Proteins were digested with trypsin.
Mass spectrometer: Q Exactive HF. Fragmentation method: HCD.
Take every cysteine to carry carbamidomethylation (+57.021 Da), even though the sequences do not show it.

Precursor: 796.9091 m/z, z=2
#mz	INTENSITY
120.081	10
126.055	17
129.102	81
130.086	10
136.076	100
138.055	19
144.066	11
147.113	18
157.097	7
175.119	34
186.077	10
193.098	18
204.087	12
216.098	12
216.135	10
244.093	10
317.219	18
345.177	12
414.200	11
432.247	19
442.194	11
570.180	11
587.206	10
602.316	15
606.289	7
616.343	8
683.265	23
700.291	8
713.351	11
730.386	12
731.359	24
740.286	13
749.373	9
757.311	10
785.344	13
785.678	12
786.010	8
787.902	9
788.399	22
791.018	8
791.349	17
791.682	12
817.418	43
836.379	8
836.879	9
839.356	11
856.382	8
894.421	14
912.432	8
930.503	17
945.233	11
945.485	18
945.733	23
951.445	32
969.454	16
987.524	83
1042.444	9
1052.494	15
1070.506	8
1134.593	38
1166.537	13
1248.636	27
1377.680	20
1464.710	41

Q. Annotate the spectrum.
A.
ion	m/z
imm(F)	120.081
y1	175.119
b2	216.135
b3	345.177
b4-NH3	442.194
b5	606.289
y5	616.343
y6	730.386
precursor-H2O 2+	787.902
precursor-NH3 2+	788.399
y7	817.418
y8	930.503
y9	987.524
y10	1134.593
y11	1248.636
y12	1377.680
y13	1464.710

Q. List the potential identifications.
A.
1. KSENFGLSNAQLER | 0.99